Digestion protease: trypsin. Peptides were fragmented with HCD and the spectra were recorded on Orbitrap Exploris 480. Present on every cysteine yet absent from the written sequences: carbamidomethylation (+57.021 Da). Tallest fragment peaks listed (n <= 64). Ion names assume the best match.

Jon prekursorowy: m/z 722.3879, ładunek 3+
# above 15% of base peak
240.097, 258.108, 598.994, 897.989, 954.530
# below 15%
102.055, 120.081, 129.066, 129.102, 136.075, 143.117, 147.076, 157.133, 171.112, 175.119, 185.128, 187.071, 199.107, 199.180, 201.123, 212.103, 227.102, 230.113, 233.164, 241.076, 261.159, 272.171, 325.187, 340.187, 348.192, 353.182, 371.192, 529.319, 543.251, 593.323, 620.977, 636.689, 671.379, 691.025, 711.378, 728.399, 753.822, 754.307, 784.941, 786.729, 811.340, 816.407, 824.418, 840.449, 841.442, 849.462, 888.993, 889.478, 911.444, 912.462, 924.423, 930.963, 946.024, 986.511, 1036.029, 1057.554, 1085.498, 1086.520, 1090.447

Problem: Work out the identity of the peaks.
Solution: 897.99 y15++ | 258.11 b2+ | 598.99 y15+++ | 240.10 b2-H2O+ | 954.53 y16++ | 784.94 y13++ | 849.46 y14++ | 728.40 y12++ | 102.06 a1+ | 227.10 internal PE | 889.48 y15-NH3++ | 353.18 b3-H2O+ | 371.19 b3+ | 175.12 y1+ | 671.38 y11++ | 199.11 internal PT | 636.69 y16+++ | 840.45 y14-H2O++ | 529.32 y4+ | 340.19 internal LPE | 171.11 internal PT-CO | 824.42 b7+ | 911.44 b8+ | 946.02 y16-NH3++ | 230.11 a2+

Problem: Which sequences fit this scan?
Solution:
1. EQLPELNSEQILLEPTRR (prob. 99%)